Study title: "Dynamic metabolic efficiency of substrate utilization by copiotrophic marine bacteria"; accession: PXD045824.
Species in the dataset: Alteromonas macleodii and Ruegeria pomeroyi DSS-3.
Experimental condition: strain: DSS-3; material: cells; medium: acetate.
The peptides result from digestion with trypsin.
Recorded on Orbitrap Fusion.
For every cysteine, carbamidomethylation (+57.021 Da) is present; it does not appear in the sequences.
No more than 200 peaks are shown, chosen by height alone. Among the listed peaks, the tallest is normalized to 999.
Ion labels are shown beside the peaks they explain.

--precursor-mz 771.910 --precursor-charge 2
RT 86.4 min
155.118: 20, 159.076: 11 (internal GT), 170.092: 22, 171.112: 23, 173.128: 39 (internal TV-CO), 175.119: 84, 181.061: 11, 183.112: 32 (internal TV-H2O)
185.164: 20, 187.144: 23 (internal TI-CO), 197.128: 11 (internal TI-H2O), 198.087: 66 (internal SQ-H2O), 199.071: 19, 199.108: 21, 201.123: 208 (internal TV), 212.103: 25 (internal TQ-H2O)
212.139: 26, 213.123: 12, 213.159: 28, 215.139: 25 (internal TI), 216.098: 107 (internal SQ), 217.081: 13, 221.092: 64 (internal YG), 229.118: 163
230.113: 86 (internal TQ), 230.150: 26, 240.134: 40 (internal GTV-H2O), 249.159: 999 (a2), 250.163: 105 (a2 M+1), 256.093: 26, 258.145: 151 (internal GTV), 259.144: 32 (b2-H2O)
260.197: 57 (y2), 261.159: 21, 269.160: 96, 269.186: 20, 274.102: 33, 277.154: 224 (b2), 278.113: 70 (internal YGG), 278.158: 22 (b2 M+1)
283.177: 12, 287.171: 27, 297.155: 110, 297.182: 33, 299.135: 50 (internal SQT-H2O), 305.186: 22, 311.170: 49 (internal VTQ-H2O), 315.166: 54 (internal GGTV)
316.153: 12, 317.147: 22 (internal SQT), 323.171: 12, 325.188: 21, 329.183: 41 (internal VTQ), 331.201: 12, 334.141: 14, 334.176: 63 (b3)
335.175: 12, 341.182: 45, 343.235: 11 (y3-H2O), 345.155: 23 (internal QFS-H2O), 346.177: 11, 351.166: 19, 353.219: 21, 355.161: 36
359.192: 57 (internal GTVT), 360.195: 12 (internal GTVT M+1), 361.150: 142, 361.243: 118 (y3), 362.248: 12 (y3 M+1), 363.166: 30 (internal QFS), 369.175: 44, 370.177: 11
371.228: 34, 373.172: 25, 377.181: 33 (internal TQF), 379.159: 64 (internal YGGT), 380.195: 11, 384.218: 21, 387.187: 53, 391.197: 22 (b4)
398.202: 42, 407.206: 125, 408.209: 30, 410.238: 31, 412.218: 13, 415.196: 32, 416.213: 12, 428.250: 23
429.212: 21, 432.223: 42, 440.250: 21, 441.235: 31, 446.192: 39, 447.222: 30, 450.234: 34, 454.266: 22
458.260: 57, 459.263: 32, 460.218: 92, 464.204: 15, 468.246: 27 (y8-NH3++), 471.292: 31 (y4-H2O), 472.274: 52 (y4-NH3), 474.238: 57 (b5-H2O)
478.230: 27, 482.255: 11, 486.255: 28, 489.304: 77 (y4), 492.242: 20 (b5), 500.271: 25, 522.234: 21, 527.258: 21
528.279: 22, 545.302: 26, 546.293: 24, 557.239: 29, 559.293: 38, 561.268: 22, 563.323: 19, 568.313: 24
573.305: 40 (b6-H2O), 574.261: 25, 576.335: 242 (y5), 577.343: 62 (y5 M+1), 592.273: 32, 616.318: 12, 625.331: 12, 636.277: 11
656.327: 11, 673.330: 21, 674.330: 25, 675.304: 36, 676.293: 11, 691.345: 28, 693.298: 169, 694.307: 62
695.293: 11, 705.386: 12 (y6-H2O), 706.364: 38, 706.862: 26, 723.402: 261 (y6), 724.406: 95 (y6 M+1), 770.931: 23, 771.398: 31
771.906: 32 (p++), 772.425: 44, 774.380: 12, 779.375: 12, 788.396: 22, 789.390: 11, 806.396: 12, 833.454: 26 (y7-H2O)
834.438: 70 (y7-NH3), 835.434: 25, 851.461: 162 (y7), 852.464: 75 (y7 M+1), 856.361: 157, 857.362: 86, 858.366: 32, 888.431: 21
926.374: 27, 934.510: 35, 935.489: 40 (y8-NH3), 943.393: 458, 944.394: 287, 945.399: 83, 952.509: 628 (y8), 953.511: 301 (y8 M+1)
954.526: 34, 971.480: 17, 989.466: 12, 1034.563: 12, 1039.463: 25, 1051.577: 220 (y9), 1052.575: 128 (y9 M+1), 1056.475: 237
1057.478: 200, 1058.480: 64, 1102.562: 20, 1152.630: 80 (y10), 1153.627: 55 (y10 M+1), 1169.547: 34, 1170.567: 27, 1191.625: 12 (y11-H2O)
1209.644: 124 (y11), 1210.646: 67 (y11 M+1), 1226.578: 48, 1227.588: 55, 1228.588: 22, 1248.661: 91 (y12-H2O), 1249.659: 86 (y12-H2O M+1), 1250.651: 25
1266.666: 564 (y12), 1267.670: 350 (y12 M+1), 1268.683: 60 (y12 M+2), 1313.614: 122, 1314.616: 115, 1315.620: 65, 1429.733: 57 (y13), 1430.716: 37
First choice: LYGGTVTQFSQTIK (secure)
Calculated monoisotopic mass: 1541.8090 Da
Intensity explained: 56%
Backbone bonds with an ion: 12 of 13
Order not shown by the fragments: I13-K14
Likely also present: VESGLLSYGNDMTR [z=2] - y1 175.12, b2 229.12, b4 373.17, y3 407.21, b5 486.26, y4 522.23, y5 636.28, y6 693.30, y7 856.36, y8 943.39, y9 1056.48, y11 1226.58, y12 1313.61